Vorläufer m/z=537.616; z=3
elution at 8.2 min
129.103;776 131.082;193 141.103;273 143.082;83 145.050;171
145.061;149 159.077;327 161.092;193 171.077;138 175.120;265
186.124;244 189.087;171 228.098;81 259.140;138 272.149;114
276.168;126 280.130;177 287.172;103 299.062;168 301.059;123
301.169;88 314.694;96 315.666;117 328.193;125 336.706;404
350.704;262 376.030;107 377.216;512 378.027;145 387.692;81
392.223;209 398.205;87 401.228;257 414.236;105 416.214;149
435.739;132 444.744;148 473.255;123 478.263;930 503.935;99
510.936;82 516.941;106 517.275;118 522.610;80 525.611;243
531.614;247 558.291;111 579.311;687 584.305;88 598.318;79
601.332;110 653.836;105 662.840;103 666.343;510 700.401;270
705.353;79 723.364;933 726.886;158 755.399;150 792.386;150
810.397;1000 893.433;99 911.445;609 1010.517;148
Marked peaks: 175.120 [y1]; 276.168 [y2]; 377.216 [y3]; 478.263 [y4]; 579.311 [y5]; 666.343 [y6]; 723.364 [y7]; 810.397 [y8]; 911.445 [y9]; 1010.517 [y10]; 598.318 [y11^2]; 662.840 [y12^2]; 726.886 [y13^2]; 755.399 [y14^2]; 503.935 [y14^3]; 159.077 [b2]; 287.172 [b3]; 416.214 [b4]; 601.332 [b5]; 301.169 [b5^2]; 700.401 [b6]; 350.704 [b6^2]; 401.228 [b7^2]; 444.744 [b8^2]; 473.255 [b9^2]; 259.140 [y2-NH3]; 705.353 [y7-H2O]; 792.386 [y8-H2O]; 893.433 [y9-H2O]; 653.836 [y12-H2O^2]; 398.205 [b4-H2O]; 584.305 [b5-NH3]; 392.223 [b7-H2O^2]; 435.739 [b8-H2O^2]; 558.291 [b11-H2O^2]; 131.082 [a2]; 531.614 [precursor-H2O^3]; 145.061 [SG internal]; 161.092 [TS-CO internal]; 171.077 [TS-H2O internal]; 186.124 [GK internal]; 189.087 [TS internal]; 414.236 [EK[+57.0215]V internal]
Suggested sequence: TGKEK[+57.0215]VTSGSTTTTR
Confidence in the match: 0.90
Modifications: carbamidomethylation on K5
Formula: C64H115N21O27
Bond coverage: 14 of 14
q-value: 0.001
From protein: Fibrinogen alpha chain (FGA, P02671)
Location: 444-458
Taxon: Homo sapiens
Order not fixed by the main ion series: none

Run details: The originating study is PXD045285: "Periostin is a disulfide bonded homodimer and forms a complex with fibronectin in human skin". The sample under study is from Homo sapiens. Sample details: material: skin; fraction: upper gel band. The protease used was trypsin. Instrument = Orbitrap Eclipse; fragmentation = HCD.